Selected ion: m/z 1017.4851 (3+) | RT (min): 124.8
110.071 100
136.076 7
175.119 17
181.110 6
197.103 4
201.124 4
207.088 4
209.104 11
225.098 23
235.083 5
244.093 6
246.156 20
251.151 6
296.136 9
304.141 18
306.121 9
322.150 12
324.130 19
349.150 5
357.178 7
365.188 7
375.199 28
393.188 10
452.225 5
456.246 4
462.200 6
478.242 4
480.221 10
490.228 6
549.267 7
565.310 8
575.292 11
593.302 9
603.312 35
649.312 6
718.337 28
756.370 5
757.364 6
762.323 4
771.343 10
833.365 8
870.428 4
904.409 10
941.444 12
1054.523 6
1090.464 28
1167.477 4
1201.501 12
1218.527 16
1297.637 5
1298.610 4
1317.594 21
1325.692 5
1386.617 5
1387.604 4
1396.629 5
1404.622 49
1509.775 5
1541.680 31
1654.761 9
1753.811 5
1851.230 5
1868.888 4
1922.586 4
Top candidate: PSHASLYNALQDVLHSVQGEADDLDEAR
Match confidence: 99%
Formula: C129H200N38O48
Theoretical neutral mass: 3049.4377 Da
Bonds covered: 23 of 27
Measured neutral mass: 3049.433 Da
Specificity: one end was not made by the enzyme
Fragment assignments: 110.071 -> H immonium | 136.076 -> Y immonium | 175.119 -> y1 | 181.110 -> internal HA-CO | 197.103 -> internal SH-CO | 201.124 -> internal SL | 207.088 -> internal SH-H2O | 209.104 -> internal HA | 225.098 -> internal SH | 244.093 -> internal QD | 246.156 -> y2 | 251.151 -> internal LH | 296.136 -> internal SHA | 304.141 -> b3-H2O | 322.150 -> b3 | 349.150 -> internal YNA | 357.178 -> internal LQD | 375.199 -> y3 | 393.188 -> b4 | 452.225 -> a5 | 456.246 -> internal LQDV | 480.221 -> b5 | 490.228 -> y4 | 565.310 -> a6 | 575.292 -> b6-H2O | 593.302 -> b6 | 603.312 -> y5 | 649.312 -> b12++ | 718.337 -> y6 | 756.370 -> b7 | 771.343 -> y14++ | 833.365 -> y7 | 904.409 -> y8 | 941.444 -> b9 | 1054.523 -> b10 | 1090.464 -> y10 | 1201.501 -> y11-NH3 | 1218.527 -> y11 | 1297.637 -> b12 | 1317.594 -> y12 | 1386.617 -> y13-H2O | 1387.604 -> y13-NH3 | 1404.622 -> y13 | 1509.775 -> b14 | 1541.680 -> y14 | 1654.761 -> y15 | 1868.888 -> y17

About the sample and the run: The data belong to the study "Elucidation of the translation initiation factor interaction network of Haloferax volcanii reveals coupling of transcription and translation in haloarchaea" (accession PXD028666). The material is from Haloferax volcanii. Peptides were generated by digestion with trypsin. Measured on LTQ Orbitrap Velos (HCD).